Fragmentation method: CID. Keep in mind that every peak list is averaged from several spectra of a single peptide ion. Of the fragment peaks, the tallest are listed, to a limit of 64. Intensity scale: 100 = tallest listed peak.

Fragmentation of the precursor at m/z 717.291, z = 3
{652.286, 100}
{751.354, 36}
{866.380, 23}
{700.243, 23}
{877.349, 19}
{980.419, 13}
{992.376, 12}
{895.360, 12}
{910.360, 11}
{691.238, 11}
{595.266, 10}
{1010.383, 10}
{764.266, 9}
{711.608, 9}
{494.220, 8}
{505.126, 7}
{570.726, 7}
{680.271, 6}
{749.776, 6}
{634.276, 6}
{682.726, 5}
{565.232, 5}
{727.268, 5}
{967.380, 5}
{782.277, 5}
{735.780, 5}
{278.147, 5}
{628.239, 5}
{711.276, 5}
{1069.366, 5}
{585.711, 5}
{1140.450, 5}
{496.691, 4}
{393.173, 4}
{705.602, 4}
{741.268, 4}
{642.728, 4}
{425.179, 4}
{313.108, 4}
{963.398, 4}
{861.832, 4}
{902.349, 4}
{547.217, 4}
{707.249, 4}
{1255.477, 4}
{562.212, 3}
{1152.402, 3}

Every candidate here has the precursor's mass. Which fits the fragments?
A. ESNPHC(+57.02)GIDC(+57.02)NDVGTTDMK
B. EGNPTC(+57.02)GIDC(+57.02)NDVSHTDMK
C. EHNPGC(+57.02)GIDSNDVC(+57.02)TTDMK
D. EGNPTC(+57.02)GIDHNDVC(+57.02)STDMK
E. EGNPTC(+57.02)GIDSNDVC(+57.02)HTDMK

A, sequence ESNPHC(+57.02)GIDC(+57.02)NDVGTTDMK.

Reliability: 0.99
Ions assigned:
mz,ion
652.286,y6
751.354,y7
866.380,y8
700.243,b12(2+)
877.349,b8-18
980.419,y9
992.376,b9-18
895.360,b8
910.360,y16(2+)
691.238,b12-18(2+)
595.266,y5
1010.383,b9
764.266,b7-18
711.608,precursor-17(3+)
494.220,y4
505.126,internal DC(+57.02)ND
570.726,y10(2+)
680.271,internal PHC(+57.02)GID
749.776,b13(2+)
634.276,y6-18
565.232,b5
967.380,y17(2+)
782.277,b7
278.147,y2
628.239,y11(2+)
711.276,precursor-18(3+)
585.711,b10(2+)
1140.450,y10
496.691,b9-18(2+)
393.173,y3
741.268,b13-17(2+)
642.728,b11(2+)
425.179,y8-17(2+)
313.108,b3-18
963.398,y9-17
861.832,y15(2+)
547.217,b5-18
707.249,b6-18
1255.477,y11
562.212,y10-17(2+)
1152.402,b10-18